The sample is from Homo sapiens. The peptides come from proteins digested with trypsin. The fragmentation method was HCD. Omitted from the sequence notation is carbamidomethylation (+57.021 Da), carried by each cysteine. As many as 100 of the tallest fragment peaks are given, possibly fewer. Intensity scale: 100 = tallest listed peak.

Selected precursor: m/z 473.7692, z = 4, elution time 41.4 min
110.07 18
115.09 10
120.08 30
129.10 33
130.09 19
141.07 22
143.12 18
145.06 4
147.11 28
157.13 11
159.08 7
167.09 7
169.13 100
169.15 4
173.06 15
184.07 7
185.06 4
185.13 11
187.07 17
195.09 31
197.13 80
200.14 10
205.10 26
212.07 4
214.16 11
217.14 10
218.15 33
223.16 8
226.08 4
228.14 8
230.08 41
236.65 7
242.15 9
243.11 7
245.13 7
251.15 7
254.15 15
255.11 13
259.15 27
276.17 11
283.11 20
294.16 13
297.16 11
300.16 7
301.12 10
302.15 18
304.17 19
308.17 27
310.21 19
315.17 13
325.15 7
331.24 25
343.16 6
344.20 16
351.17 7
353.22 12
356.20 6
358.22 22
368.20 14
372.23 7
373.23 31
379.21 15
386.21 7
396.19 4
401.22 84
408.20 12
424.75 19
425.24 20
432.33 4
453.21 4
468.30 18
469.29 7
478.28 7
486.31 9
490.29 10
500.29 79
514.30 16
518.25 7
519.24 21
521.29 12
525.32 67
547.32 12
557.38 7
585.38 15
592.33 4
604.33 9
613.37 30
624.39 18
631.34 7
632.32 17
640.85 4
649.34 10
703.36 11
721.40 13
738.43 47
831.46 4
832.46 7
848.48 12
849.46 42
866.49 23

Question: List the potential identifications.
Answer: FGVPVIADGGIQNVGHIAK [high, 99%]

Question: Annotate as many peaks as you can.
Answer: 110.07 imm. H | 120.08 imm. F | 129.10 y1-H2O | 130.09 y1-NH3 | 147.11 y1 | 200.14 y2-H2O | 205.10 b2 | 218.15 y2 | 228.14 int. GGI | 230.08 int. DGG | 254.15 int. GVP | 276.17 a3 | 294.16 int. VGH | 300.16 int. IAD | 301.12 int. ADGG | 304.17 b3 | 308.17 int. GHI | 310.21 int. PVI | 331.24 y3 | 343.16 int. DGGI | 353.22 int. GVPV | 356.20 int. IQN | 373.23 a4 | 379.21 int. GHIA | 401.22 b4 | 408.20 int. NVGH | 425.24 y8-NH3²⁺ | 468.30 y4 | 500.29 b5 | 525.32 y5 | 547.32 y11²⁺ | 585.38 a6 | 613.37 b6 | 624.39 y6 | 631.34 y13-H2O²⁺ | 721.40 y7-NH3 | 738.43 y7 | 849.46 y8-NH3 | 866.49 y8

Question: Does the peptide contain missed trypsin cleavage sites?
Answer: No.